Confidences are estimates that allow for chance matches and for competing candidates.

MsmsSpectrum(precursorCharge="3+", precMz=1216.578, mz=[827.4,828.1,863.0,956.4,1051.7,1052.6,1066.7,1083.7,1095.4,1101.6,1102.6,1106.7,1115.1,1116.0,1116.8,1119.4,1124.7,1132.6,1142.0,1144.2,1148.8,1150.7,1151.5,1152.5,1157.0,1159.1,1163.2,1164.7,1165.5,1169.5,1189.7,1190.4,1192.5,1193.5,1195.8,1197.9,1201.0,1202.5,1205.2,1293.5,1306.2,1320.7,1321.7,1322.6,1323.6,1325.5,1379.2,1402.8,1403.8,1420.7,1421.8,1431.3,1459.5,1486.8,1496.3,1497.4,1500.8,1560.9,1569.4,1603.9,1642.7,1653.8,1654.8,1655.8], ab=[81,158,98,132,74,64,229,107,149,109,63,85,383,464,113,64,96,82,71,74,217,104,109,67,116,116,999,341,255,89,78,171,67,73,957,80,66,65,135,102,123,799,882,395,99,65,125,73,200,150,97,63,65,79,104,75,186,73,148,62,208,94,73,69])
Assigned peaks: -
Candidates: unassigned
Measured neutral mass: 3646.712 Da

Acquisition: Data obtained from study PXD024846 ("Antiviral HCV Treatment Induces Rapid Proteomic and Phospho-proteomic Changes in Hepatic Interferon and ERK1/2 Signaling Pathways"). Sample species: Homo sapiens. The sample: material: liver biopsy; clinical group: chronic hepatitis C virus infection; treatment: before and after direct-acting antiviral therapy mixed in TMT plex. Instrument used: Orbitrap Fusion. Fragments were measured at unit resolution, so match them within 0.5 m/z.